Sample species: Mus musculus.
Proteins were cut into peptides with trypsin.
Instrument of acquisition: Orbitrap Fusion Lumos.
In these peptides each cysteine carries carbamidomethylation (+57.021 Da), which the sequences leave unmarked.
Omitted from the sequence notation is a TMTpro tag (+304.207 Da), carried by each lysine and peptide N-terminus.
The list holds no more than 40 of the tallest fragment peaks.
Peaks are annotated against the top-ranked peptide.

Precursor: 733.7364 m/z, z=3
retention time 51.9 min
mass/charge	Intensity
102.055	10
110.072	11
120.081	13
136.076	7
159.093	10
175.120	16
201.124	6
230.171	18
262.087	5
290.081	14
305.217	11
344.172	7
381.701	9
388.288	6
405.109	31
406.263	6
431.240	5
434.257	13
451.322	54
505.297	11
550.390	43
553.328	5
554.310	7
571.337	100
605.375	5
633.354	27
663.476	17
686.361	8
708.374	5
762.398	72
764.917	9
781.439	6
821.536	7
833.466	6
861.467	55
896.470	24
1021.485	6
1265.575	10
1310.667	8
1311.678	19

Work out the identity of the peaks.
Imm-E at 102.055; internal-LS at 201.124; internal-CE-CO at 262.087; internal-CE at 290.081; cleaved tag at 305.217; internal-CED at 405.109; a1 at 406.263; b1 at 434.257; y1 at 451.322; b2 at 505.297; y2 at 550.390; b3 at 633.354; y3 at 663.476; b4 at 762.398; y5 at 821.536; a5 at 833.466; b5 at 861.467; b8 at 1265.575

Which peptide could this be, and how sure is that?
1) EAQEVCEDLSALVK - confident, 99%
Apparently also in the isolation window: TFLDDPIWR, 2+, precursor 733.91. Ions: y1 at 175.120; y4 at 571.337; y5 at 686.361; b4 at 781.439; b5 at 896.470